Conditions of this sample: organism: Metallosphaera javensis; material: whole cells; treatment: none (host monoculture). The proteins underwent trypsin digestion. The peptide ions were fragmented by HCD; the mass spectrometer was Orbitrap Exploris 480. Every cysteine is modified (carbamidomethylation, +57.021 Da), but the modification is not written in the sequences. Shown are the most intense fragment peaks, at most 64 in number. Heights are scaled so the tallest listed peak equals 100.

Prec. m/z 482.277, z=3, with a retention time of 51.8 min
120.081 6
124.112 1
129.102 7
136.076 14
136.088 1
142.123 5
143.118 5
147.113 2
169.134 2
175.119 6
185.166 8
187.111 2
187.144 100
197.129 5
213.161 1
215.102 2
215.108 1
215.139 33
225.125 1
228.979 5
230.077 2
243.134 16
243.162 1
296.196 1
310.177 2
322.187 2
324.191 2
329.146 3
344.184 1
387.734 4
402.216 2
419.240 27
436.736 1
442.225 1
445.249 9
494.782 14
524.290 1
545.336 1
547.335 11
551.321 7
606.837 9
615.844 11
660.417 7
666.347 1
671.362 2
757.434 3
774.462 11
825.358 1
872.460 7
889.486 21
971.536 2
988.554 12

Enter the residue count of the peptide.
Its length is 12 residues.

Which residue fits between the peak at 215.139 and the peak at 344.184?
The interval measures 129.045 and matches glutamate (E), residue mass 129.043.

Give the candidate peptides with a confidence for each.
TIELVDNLKPFR
P(correct): 0.99
Not ruled out: none close

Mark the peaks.
imm(F) (120.081); y1 (175.119); internal LV-CO (185.166); a2 (187.144); b2-H2O (197.129); internal LV (213.161); internal VD (215.102); b2 (215.139); internal IE-H2O (225.125); internal DN (230.077); internal IE (243.134); y2 (322.187); internal VDN (329.146); b3 (344.184); y6 2+ (387.734); y3-NH3 (402.216); y3 (419.240); y7-NH3 2+ (436.736); y7 2+ (445.249); y8 2+ (494.782); y4 (547.335); y9 2+ (551.321); y10-H2O 2+ (606.837); y10 2+ (615.844); y5 (660.417); b6 (671.362); y6-NH3 (757.434); y6 (774.462); y7-NH3 (872.460); y7 (889.486); y8-NH3 (971.536); y8 (988.554)

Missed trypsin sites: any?
No missed cleavages.